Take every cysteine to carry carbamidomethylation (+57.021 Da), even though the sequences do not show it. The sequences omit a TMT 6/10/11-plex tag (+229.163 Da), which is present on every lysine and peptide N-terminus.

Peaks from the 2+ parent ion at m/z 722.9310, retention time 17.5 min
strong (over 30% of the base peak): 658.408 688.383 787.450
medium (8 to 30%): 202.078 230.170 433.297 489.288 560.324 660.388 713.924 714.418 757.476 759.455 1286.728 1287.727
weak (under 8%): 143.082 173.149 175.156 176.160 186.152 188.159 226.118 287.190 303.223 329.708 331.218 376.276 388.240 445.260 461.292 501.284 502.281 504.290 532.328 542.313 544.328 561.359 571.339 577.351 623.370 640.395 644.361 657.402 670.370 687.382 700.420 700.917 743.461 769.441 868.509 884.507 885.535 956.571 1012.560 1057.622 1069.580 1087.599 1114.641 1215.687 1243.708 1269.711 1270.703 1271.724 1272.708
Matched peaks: 658.408 [y4]; 688.383 [b5]; 787.450 [b6]; 230.170 [cleaved tag]; 759.455 [a6]; 433.297 [y2]; 757.476 [y5]; 560.324 [b4]; 714.418 [precursor-17(2+)]; 713.924 [precursor-18(2+)]; 489.288 [b3]; 660.388 [a5]; 1114.641 [y9]; 331.218 [b1]; 376.276 [y1]; 956.571 [y7]; 303.223 [a1]; 388.240 [b2]; 885.535 [y6]; 561.359 [y3]; 1012.560 [b8]; 532.328 [a4]; 461.292 [a3]; 868.509 [y6-17]; 640.395 [y4-18]; 1057.622 [y8]; 769.441 [b6-18]; 1069.580 [b9]; 670.370 [b5-18]; 544.328 [y3-17]; 884.507 [b7]; 542.313 [b4-18]; 226.118 [internal PQ]
Top hit: TGTAQVPQGK (99%)
Molecular formula: C57[13C]8H111N15[15N]2O19
Calculated mass: 1443.8451 Da
Backbone bonds with an ion: 9 of 9
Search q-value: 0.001
Observed mass: 1443.847 Da

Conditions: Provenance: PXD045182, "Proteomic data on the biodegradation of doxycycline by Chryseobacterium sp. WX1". The sample material stems from Chryseobacterium sp. P567. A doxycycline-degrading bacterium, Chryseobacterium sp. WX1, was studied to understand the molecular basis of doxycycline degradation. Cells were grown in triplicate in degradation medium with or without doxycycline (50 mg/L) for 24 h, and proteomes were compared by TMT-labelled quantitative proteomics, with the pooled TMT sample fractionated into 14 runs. Sample conditions: strain: WX1; material: cells; time: 24 h; medium: doxycycline degradation medium. Digestion enzyme: trypsin. Peptides were fragmented with HCD and the spectra were recorded on Orbitrap Exploris 480.